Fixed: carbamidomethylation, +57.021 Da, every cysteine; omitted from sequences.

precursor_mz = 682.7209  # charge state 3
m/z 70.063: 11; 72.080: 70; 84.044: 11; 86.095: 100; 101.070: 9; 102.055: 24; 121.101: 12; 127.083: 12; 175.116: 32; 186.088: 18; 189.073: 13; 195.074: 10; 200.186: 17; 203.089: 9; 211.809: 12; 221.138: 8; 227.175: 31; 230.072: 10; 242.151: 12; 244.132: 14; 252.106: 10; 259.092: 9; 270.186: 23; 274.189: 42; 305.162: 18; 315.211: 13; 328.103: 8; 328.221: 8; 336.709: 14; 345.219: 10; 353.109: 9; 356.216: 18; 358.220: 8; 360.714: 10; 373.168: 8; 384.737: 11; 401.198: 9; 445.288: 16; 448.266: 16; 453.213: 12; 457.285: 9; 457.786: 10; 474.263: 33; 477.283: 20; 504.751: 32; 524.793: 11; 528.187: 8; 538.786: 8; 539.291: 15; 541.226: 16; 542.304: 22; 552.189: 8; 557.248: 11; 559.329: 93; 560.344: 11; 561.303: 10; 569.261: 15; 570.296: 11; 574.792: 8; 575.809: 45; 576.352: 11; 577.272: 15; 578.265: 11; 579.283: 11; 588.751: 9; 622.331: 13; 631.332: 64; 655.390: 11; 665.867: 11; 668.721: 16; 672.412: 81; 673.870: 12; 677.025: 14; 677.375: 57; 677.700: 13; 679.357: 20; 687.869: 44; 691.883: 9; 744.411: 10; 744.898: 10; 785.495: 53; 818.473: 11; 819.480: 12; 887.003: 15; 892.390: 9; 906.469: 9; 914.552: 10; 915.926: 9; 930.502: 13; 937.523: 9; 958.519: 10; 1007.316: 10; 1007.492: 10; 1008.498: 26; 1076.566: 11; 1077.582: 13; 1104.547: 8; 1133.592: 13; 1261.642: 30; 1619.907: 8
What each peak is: [(175.12, "y_1+ +R"), (274.19, "y_2+ +V"), (445.29, "y_3+ +K(carb)"), (559.33, "y_4+ +N"), (672.41, "y_5+ +L"), (336.71, "y_5++"), (785.50, "y_6+ +L"), (457.29, "y_7++ +Q"), (270.19, "b_3+ +LGV"), (818.47, "b_8+"), (474.26, "b_9++ +E"), (1076.57, "b_10+ +E"), (538.79, "b_10++"), (1133.59, "b_11+ +G"), (1261.64, "b_12+ +Q"), (631.33, "b_12++"), (687.87, "b_13++ +L"), (744.41, "b_14++ +L"), (887.00, "b_16++ +NK(carb)"), (542.30, "y_4-NH3+"), (655.39, "y_5-NH3+"), (384.74, "y_6-NH3++"), (477.28, "y_8-NH3++"), (958.52, "y_17-NH3++"), (930.50, "b_9-NH3+"), (622.33, "b_12-H2O++"), (679.36, "b_13-NH3++"), (186.09, "internal-GQ"), (227.18, "internal-LL"), (242.15, "internal-QL"), (252.11, "internal-NH"), (259.09, "internal-EE"), (72.08, "V immonium"), (84.04, "E-H2O immonium"), (86.10, "L/I immonium"), (101.07, "Q immonium"), (102.06, "E immonium"), (457.79, "y_7++ isotope")]
Candidate sequences:
* LGVVNHVVEEGQLLNK(carb)VR (very likely)
Share of listed intensity explained: 56%
Backbone bonds with an ion: 11 of 17
Measured neutral mass: 2045.141 Da
Stretches of unproven order: L1-V3, V4-V8

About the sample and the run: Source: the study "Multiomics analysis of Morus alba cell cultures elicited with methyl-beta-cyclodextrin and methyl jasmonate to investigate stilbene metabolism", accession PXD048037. The sample was prepared from Morus alba. Conditions of this sample: material: suspension culture cells; extract: total protein, phenol extraction, tryptic digest. The digesting enzyme was trypsin. Instrument: 6550 iFunnel Q-TOF LC/MS (fragmentation by CID).